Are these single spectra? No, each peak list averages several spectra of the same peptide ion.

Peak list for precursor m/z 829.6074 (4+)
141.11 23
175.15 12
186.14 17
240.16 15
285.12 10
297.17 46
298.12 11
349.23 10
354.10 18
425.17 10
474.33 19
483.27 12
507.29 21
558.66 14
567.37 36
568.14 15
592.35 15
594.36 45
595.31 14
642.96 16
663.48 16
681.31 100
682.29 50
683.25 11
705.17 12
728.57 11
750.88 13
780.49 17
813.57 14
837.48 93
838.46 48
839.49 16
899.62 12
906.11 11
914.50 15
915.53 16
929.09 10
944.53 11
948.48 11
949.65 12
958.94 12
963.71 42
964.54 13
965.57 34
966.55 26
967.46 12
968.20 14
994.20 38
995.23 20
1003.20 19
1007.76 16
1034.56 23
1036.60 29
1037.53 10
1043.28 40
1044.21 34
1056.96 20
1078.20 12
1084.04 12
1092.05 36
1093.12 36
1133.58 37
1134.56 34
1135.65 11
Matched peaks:
| m/z | ion |
|---|---|
| 175.15 | y1 |
| 285.12 | b3-H2O |
| 349.23 | y3 |
| 483.27 | y10++ |
| 507.29 | y5 |
| 567.37 | y12++ |
| 594.36 | y6 |
| 595.31 | y6 13C |
| 681.31 | y7 |
| 780.49 | y8 |
| 837.48 | y9 |
| 838.46 | y9 13C |
| 948.48 | y10-NH3 |
| 965.57 | y10 |
| 966.55 | y10 13C |
| 1007.76 | b20-H3PO4++ |
| 1036.60 | y11 |
| 1037.53 | y11 13C |
| 1043.28 | b21-H3PO4++ |
| 1092.05 | b21++ |
| 1133.58 | y12 |
Sequence: TNSQGHGHGHPHPS(ph)PPAS(ph)PAAPAQGVSSSASSR
Match confidence: 0.60
Competing matches: TNS(ph)QGHGHGHPHPSPPAS(ph)PAAPAQGVSSSASSR [0.10]; T(ph)NSQGHGHGHPHPSPPAS(ph)PAAPAQGVSSSASSR [0.10]; T(ph)NSQGHGHGHPHPS(ph)PPASPAAPAQGVSSSASSR [0.10]

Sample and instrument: This sample is of Zea mays origin. Fragmentation was done with HCD. Fragment m/z values are accurate only to about 0.5.